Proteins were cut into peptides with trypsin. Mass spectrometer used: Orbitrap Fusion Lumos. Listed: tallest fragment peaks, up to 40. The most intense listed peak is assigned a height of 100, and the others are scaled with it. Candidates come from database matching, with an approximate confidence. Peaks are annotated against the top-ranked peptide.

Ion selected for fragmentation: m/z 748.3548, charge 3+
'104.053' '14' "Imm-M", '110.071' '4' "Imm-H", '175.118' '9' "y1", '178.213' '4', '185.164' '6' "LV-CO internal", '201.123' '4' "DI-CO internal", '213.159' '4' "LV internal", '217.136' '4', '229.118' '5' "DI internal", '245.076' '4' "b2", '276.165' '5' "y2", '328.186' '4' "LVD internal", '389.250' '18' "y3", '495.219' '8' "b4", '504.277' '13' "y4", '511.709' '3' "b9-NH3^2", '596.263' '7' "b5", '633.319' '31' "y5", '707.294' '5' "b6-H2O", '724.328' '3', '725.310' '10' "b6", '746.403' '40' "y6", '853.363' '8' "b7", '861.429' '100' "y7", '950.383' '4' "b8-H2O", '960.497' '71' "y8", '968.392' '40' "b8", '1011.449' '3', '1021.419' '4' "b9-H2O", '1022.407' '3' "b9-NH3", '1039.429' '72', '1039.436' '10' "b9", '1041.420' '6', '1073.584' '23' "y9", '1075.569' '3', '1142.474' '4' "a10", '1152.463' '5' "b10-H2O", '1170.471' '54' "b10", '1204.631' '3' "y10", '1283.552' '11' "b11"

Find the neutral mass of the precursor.
By the relation M = (m/z − 1.00728) × 3, M is 2242.043 Da.

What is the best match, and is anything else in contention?
DELHTEQDAMLVDIEDLTR
Match probability: 0.99
Other contenders: none close

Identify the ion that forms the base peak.
The ion at m/z 861.429 is y7, corresponding to the last 7 residues (DIEDLTR), charge 1+.

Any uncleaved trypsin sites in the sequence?
None.

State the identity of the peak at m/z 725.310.
The signal at m/z 725.310 is annotated b6: the first 6 residues (DELHTE), charge 1+.

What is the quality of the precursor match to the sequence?
The error is +0.1 ppm, given a calculated m/z of 748.3547.